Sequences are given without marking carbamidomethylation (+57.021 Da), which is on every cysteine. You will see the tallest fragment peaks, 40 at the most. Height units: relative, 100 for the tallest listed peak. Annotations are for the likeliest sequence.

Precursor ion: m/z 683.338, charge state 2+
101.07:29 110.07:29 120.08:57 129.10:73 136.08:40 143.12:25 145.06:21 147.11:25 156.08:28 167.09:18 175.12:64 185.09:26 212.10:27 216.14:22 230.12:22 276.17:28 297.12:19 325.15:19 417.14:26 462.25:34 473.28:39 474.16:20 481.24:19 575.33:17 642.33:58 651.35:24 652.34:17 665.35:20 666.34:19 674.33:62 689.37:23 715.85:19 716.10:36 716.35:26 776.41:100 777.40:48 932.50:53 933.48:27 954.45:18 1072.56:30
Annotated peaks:
mz,ion
776.41,y6
175.12,y1
674.33,parent-H2O++
932.50,y8
462.25,y3
1072.56,y10-CH4SO
101.07,a1
276.17,y2
212.10,b2-H2O
417.14,b4-NH3
689.37,y5
230.12,b2
575.33,y4
Rank 1: QTGM[+15.9949]GVSNLWTR
Confidence: confident, 99%
Could also be: nothing close
Formula: C57H92N18O19S
Theoretical neutral mass: 1364.6507 Da
Matched intensity: 39%
Cleavages seen: 8 of 11
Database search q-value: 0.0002

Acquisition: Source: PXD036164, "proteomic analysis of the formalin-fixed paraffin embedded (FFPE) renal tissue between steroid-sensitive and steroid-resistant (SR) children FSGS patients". Origin (species): Homo sapiens. Recorded for this sample: material: kidney biopsy, formalin-fixed paraffin-embedded; clinical group: focal segmental glomerulosclerosis (children). Proteins were digested with trypsin. Recorded with HCD fragmentation (instrument: Q Exactive HF).